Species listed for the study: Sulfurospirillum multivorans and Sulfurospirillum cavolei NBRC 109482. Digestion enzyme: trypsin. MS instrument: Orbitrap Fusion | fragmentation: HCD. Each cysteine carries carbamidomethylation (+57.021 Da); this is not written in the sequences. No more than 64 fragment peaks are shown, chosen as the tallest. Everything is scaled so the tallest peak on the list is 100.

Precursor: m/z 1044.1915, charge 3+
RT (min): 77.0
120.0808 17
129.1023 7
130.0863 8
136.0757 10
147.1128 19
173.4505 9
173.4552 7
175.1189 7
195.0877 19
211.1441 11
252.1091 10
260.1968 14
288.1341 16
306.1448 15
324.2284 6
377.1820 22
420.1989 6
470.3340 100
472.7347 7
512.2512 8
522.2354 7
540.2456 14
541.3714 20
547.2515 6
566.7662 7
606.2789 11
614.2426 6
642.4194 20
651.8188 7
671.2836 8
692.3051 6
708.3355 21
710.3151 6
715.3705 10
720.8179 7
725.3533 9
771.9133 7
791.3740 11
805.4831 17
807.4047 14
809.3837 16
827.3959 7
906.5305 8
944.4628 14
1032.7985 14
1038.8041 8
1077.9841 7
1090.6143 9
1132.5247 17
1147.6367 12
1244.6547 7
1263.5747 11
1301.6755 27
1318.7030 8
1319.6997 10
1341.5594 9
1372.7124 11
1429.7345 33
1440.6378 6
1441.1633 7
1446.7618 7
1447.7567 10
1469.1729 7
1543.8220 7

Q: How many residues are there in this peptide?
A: Its length is 31 residues.

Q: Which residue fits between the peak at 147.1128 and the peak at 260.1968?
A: Observed difference: 113.0840. Matching residue: leucine or isoleucine (L/I). Residue mass: 113.0841.

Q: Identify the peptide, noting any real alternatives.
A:
- ASFAYSTVSDDQSVLLGAGNGPSTYTAPLIK [99%]

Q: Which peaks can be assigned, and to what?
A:
* 120.0808 = imm F
* 129.1023 = y1-H2O
* 130.0863 = y1-NH3
* 136.0757 = imm Y
* 147.1128 = y1
* 211.1441 = internal PL
* 260.1968 = y2
* 288.1341 = b3-H2O
* 306.1448 = b3
* 324.2284 = internal PLI
* 377.1820 = b4
* 470.3340 = y4
* 512.2512 = a5
* 522.2354 = b5-H2O
* 540.2456 = b5
* 541.3714 = y5
* 642.4194 = y6
* 710.3151 = b7-H2O
* 715.3705 = y15-NH3²⁺
* 771.9133 = y16-NH3²⁺
* 805.4831 = y7
* 809.3837 = b8-H2O
* 827.3959 = b8
* 906.5305 = y8
* 1090.6143 = y10
* 1147.6367 = y11
* 1244.6547 = y12-NH3
* 1301.6755 = y13-NH3
* 1318.7030 = y13
* 1319.6997 = y13 isotope
* 1341.5594 = b13-H2O
* 1372.7124 = y14-NH3
* 1429.7345 = y15-NH3
* 1440.6378 = b14-H2O
* 1446.7618 = y15
* 1447.7567 = y15 isotope
Likely interfering peptide: GHGPAWGNSLFEDNAEFGLGMHVATETMR/3 at m/z 1044.48, with y1 175.1189, b2 195.0877, b3 252.1091, b5 420.1989, b6 606.2789, y6 708.3355, y7 807.4047, y8 944.4628, y10 1132.5247